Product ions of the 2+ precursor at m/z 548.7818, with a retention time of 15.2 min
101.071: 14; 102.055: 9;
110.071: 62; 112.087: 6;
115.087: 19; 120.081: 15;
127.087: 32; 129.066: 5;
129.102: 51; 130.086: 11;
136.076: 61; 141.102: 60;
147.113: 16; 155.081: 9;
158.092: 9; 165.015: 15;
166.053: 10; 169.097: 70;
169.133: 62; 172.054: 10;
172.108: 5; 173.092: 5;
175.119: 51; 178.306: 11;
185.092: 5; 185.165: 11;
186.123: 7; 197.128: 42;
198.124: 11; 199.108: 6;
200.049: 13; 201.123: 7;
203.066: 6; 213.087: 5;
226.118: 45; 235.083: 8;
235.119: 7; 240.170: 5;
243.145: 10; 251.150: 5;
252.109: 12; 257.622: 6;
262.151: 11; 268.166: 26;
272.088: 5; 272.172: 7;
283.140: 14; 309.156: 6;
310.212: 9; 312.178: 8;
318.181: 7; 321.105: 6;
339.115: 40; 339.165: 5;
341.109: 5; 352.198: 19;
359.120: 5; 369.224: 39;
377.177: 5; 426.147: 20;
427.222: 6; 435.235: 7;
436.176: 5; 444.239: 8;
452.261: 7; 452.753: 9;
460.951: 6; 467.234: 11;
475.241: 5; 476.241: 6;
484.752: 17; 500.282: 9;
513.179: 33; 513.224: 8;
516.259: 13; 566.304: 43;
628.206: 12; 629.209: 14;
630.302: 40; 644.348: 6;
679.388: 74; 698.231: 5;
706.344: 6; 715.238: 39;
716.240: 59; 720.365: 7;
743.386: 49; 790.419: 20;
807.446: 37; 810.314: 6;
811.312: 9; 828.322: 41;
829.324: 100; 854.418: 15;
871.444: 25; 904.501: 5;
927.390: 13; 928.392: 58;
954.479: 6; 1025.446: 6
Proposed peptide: AGPQLNM[Oxidation]PPR (prob. 99%)
Modifications: oxidation on M7
Matched intensity: 29%
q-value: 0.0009
Taxon: Scylla paramamosain
Neutral mass: 1095.549 Da
Residues the ladder does not order: A1-G2
Peak annotations: y1 175.12, y2 272.17, y3 369.22, y4 516.26, y5 630.30, y6 743.39, y7 871.44, y8 2+ 484.75, b2 129.07, b3 226.12, y1-NH3 158.09, y3-NH3 352.20, y4-CH4SO 452.26, y5-CH4SO 566.30, y6-CH4SO 679.39, y7-CH4SO 807.45, y7-NH3 854.42, y8-CH4SO 904.50, y8-CH4SO 2+ 452.75, y8-NH3 2+ 476.24, a2 101.07, a3 198.12, imm(R-NH3) 112.09

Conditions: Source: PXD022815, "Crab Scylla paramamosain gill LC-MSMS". In terms of species, the sample is from Scylla paramamosain. Protease used: trypsin. Spectra from Orbitrap Fusion Lumos, fragmentation method HCD.